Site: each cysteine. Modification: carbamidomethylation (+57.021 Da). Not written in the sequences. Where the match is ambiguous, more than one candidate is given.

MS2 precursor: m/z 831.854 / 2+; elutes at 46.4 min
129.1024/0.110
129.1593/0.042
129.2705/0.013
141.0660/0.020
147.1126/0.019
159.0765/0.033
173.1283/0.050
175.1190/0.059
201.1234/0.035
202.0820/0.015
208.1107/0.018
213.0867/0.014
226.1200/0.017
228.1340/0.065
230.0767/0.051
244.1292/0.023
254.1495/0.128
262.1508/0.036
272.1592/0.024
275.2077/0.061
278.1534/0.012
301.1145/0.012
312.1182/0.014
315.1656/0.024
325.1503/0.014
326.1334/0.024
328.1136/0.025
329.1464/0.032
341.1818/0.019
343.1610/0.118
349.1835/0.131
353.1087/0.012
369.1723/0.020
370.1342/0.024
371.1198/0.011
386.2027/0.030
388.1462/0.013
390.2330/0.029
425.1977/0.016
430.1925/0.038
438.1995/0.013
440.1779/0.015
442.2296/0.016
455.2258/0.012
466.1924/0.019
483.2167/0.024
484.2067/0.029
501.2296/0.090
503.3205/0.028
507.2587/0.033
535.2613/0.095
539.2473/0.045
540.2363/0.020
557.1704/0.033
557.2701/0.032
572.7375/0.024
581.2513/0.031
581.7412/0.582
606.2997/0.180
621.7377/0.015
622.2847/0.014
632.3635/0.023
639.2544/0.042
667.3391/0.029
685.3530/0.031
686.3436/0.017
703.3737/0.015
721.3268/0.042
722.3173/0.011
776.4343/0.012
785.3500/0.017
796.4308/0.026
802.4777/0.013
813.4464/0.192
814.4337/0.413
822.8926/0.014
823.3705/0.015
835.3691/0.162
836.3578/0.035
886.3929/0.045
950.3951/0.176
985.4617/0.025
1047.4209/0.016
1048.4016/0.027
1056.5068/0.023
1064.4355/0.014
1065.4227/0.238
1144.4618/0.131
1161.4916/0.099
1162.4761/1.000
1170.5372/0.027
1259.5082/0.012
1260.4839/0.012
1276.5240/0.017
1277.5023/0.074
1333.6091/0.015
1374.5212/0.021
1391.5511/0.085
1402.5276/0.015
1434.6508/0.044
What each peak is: 175.1190 (y1 +R), 262.1508 (y2 +S), 349.1835 (y3 +S), 535.2613 (y4 +W), 606.2997 (y5 +A), 721.3268 (y6 +D), 835.3691 (y7 +N), 950.3951 (y8 +D), 1065.4227 (y9 +N(deam)), 1162.4761 (y10 +P), 581.7412 (y10^2), 1277.5023 (y11 +D), 639.2544 (y11^2), 1391.5511 (y12 +N), 159.0765 (b2 +AS), 272.1592 (b3 +I), 386.2027 (b4 +N), 501.2296 (b5 +D), 1047.4209 (y9-18), 1048.4016 (y9-17), 1144.4618 (y10-18), 572.7375 (y10-18^2), 1260.4839 (y11-17), 1374.5212 (y12-17), 141.0660 (b2-18), 254.1495 (b3-18), 369.1723 (b4-17), 483.2167 (b5-18), 484.2067 (b5-17), 581.2513 (b6-17), 173.1283 (int(SI-28)), 201.1234 (int(SI)), 202.0820 (int(ND-28)), 213.0867 (int(DP)), 228.1340 (int(IN)), 230.0767 (int(ND)), 301.1145 (int(NDA)), 315.1656 (int(SIN)), 328.1136 (int(DPN(deam))), 343.1610 (int(IND)), 430.1925 (int(SIND))
Match: ASINDPN(deam)DNDAWSSR, confident, 99%
Modifications: deamidation on N7; Monoisotopic mass: 1661.6918 Da; Bond coverage: 13 of 14; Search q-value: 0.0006; From protein: TonB-dependent receptor, plug (PBR_0363, D8DY14)

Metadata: Sample source (organism): Segatella baroniae B14. Recorded for this sample: strain: B14; material: cells; medium: M2-B. The proteins had been digested by trypsin. The spectra come from Q Exactive HF, and fragmentation was by HCD.